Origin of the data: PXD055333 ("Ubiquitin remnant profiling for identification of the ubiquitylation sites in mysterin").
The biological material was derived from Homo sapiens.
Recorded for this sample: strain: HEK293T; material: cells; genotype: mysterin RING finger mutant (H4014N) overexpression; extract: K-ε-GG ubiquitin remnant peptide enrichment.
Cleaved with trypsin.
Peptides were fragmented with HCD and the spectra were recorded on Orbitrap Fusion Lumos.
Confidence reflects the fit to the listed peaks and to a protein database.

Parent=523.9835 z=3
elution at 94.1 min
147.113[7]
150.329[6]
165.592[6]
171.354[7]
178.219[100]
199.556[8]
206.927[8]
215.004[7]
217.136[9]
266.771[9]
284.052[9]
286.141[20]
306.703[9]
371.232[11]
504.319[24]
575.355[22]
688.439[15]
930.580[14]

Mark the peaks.
y1+ +K (147.113); y4+ +PFL (504.319); y5+ +A (575.355); y6+ +L (688.439); y7+ +K[GG] (930.580); b3+ +IGD (286.141)

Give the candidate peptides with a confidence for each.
{"IGDILQK[GG]LAPFLK": "very likely, 95%", "LGDILQK[GG]LAPFLK": "long shot, 5%"}
These differ only by I and L, which have the same mass.

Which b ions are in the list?
b3.

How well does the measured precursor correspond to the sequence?
-0.2 ppm, based on a calculated m/z of 523.9836.